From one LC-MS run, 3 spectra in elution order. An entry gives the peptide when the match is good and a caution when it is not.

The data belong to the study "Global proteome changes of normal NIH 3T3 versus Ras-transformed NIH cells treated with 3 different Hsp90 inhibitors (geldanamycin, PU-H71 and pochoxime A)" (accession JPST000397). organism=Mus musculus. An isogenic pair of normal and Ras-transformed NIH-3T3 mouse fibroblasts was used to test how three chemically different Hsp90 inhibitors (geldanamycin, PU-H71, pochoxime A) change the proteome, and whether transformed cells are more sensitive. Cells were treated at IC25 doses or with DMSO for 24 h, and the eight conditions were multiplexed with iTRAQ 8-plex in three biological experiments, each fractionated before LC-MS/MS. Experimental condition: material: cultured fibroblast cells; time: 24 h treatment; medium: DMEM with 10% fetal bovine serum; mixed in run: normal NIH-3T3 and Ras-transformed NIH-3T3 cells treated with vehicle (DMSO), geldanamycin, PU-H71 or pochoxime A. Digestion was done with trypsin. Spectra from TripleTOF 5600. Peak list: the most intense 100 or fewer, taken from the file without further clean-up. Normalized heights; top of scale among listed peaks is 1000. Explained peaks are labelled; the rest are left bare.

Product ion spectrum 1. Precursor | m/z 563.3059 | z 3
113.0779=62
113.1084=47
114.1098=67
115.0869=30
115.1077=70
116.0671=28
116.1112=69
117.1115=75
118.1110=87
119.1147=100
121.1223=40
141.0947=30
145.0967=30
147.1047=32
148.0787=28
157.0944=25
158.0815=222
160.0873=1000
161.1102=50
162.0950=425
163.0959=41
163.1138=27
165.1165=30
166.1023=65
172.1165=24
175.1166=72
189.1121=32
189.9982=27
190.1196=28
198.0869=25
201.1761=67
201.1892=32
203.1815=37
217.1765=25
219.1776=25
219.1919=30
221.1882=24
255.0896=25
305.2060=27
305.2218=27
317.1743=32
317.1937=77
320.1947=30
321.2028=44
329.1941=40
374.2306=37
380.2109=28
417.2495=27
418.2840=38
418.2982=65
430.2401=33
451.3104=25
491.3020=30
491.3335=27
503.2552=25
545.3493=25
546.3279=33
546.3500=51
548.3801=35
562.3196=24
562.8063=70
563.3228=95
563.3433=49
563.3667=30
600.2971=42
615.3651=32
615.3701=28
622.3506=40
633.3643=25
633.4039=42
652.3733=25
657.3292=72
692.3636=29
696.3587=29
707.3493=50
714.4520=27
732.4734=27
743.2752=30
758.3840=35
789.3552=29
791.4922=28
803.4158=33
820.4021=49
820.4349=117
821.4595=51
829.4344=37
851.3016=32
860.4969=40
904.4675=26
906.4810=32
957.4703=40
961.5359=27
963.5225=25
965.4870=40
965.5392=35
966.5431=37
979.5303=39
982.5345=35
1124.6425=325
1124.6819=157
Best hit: unidentified
Neutral mass: 1686.896 Da

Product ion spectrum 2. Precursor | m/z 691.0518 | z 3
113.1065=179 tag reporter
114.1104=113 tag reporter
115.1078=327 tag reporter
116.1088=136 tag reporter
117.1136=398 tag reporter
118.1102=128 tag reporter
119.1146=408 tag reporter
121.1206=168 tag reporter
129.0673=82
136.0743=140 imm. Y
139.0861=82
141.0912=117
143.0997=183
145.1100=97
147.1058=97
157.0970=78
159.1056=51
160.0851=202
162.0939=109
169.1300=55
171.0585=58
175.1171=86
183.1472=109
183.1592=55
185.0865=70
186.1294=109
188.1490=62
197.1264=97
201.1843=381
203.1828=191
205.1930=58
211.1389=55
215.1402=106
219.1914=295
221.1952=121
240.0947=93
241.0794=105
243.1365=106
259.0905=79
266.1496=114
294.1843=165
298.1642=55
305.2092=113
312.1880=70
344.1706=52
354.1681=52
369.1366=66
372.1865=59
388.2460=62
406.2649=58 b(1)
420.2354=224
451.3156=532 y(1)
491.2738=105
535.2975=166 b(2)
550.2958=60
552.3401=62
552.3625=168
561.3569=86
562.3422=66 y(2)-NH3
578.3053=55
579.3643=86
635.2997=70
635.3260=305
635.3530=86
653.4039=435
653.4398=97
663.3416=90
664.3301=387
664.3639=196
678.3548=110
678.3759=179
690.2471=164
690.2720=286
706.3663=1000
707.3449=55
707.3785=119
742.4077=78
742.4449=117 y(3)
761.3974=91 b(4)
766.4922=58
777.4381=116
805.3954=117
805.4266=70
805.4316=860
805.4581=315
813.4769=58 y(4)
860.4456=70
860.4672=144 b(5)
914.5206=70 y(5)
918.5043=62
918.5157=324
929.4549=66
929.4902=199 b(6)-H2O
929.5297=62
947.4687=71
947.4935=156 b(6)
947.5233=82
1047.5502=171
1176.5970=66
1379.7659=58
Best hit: (itraq8)-TEEPVSPLTAYQK(itraq8), fairly confident, 90%
Mods: an iTRAQ 8-plex tag on the N-terminus and an iTRAQ 8-plex tag on K13
Mass error: -5.9 ppm
Bond coverage: 9 of 12
Neutral mass: 2070.134 Da
Residues whose order the peaks leave open: E3-P4, P7-L8, Y11-Q12

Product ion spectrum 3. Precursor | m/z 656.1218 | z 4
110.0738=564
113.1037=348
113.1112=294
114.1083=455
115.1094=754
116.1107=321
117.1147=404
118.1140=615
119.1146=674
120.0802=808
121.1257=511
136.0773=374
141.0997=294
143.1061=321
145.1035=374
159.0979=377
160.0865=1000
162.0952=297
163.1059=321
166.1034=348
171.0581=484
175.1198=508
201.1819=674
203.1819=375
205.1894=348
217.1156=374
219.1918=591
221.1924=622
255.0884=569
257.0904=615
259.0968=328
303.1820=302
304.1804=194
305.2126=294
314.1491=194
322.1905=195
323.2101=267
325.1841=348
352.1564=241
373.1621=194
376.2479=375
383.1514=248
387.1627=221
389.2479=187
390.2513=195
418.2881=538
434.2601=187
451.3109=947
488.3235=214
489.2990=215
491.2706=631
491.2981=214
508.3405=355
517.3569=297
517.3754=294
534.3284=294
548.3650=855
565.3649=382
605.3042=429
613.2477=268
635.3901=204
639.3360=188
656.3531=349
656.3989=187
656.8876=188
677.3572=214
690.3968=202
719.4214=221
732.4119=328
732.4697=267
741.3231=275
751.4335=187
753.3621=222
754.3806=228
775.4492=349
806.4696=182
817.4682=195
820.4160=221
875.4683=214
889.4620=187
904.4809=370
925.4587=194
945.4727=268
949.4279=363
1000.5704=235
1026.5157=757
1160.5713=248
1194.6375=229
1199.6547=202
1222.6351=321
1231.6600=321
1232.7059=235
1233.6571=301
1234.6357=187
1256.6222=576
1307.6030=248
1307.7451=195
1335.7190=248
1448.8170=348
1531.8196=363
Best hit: unidentified
Neutral mass: 2620.458 Da